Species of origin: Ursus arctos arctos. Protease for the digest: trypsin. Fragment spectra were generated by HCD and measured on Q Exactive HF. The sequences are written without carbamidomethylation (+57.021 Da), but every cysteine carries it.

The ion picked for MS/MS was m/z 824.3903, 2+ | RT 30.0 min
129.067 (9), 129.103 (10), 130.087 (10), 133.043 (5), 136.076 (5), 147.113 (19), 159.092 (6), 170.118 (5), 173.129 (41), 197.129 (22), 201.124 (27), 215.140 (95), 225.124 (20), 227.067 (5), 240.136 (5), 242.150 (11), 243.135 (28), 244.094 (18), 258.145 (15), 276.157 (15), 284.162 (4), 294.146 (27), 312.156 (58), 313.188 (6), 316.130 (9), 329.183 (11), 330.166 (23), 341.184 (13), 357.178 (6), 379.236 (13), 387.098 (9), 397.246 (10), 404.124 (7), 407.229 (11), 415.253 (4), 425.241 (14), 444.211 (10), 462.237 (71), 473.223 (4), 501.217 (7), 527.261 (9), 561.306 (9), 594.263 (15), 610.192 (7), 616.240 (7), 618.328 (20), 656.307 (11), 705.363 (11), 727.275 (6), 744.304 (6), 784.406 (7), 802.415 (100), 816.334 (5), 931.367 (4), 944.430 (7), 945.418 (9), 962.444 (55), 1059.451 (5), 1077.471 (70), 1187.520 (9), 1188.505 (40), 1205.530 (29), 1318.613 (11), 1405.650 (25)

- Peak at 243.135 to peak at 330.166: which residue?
  Difference 87.031, in line with serine (S) (residue mass 87.032).

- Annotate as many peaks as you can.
  129.103 is y1-H2O, 130.087 is y1-NH3, 133.043 is C(cam) immonium, 147.113 is y1, 159.092 is W immonium, 173.129 is IS-CO internal, 201.124 is IS internal, 215.140 is a2, 225.124 is b2-H2O, 242.150 is LQ internal, 243.135 is b2, 244.094 is QD internal, 258.145 is y2-H2O, 276.157 is y2, 312.156 is b3-H2O, 316.130 is WE internal, 329.183 is SLQ internal, 330.166 is b3, 341.184 is PSGV internal, 357.178 is LQD internal, 404.124 is QDC internal, 425.241 is b4-H2O, 444.211 is SLQD internal, 462.237 is y3, 527.261 is PSGVW internal, 561.306 is y4, 594.263 is y10-H2O++, 618.328 is y5, 656.307 is PSGVWE internal, 705.363 is y6, 784.406 is y7-H2O, 802.415 is y7, 944.430 is y8-H2O, 945.418 is y8-NH3, 962.444 is y8, 1059.451 is y9-H2O, 1077.471 is y9, 1187.520 is y10-H2O, 1188.505 is y10-NH3, 1205.530 is y10, 1318.613 is y11, 1405.650 is y12

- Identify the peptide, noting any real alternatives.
  EISLQDCPSGVWEK
Confidence in the match: near certain, 99%

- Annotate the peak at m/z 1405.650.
  m/z 1405.650 is assigned as y12, that is, the last 12 residues (SLQDCPSGVWEK), charge 1+.

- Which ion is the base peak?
  The identity of the m/z 802.415 peak is y7: the last 7 residues (PSGVWEK), charge 1+.